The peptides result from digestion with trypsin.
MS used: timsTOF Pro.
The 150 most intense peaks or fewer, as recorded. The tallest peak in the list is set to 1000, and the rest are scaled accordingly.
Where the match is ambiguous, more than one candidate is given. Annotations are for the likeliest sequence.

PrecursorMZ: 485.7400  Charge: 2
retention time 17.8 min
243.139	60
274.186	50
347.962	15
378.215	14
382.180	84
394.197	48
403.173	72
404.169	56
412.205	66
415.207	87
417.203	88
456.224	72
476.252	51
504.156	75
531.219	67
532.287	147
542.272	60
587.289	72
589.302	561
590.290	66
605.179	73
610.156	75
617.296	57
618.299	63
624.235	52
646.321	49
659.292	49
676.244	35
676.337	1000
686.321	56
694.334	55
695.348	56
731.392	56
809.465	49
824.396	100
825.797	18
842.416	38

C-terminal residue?
Arginine, symbol R.

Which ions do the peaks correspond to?
y2 (274.186) | y6 (532.287) | y7 (589.302) | y8 (676.337) | y9^2 (412.205) | b3 (382.180)

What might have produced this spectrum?
1) FFSGGGGSVR (confident, 99%)

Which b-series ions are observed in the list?
b3.

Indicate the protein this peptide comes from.
Translocation and assembly module subunit TamA (CCNA_01675, A0A0H3C7Z3), residues 482 to 491.

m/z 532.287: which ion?
The ion observed at m/z 532.287 is y6. It represents the last 6 residues (GGGSVR), charge 1+.